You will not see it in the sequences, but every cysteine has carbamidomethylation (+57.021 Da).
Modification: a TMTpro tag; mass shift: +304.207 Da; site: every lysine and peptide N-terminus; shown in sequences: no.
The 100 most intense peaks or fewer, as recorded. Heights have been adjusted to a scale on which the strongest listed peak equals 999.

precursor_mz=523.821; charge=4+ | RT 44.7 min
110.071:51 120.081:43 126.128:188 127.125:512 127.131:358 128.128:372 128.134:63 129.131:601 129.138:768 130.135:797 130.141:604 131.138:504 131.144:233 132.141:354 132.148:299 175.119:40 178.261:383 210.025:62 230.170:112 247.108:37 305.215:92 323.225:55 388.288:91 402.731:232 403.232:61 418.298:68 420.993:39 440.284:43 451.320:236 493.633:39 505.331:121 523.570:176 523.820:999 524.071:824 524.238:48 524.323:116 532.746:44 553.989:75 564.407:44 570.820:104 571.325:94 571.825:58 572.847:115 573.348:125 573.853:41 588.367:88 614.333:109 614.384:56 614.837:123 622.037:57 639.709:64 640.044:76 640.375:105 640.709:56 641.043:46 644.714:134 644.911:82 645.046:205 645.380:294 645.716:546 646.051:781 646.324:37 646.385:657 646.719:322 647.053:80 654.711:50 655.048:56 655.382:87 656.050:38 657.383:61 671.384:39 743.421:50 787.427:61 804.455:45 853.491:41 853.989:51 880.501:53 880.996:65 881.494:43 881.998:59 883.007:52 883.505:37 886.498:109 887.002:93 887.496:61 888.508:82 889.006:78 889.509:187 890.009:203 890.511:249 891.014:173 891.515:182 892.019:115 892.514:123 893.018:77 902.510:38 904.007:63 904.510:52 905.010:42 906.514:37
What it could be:
  LRDDIKEYK | 99%
Elemental formula: C76[13C]21H161N17[15N]6O26
Theoretical neutral mass: 2091.2510 Da
Precursor neutral mass: 2091.255 Da
Fragment matches: tag reporter 126.128; tag reporter 127.125; tag reporter 127.131; tag reporter 128.128; tag reporter 128.134; tag reporter 129.131; tag reporter 129.138; tag reporter 130.135; tag reporter 130.141; tag reporter 131.138; tag reporter 131.144; tag reporter 132.141; tag reporter 132.148; whole tag 305.215; b4²⁺ 402.731; b4²⁺ 13C 403.232; b1 418.298; y1 451.320; b7³⁺ 493.633; precursor⁴⁺ 523.820; precursor⁴⁺ 13C 524.071; precursor⁴⁺ 13C2 524.323; y4²⁺ 588.367; y2 614.384; y5²⁺ 644.911; y3 743.421; b4-NH3 787.427; b4 804.455

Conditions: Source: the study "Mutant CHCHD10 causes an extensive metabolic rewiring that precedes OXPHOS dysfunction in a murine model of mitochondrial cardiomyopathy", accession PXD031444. Organism of origin: Mus musculus. The sample: material: heart. The proteins were cleaved with trypsin. MS/MS on Orbitrap Fusion Lumos, fragmentation by HCD.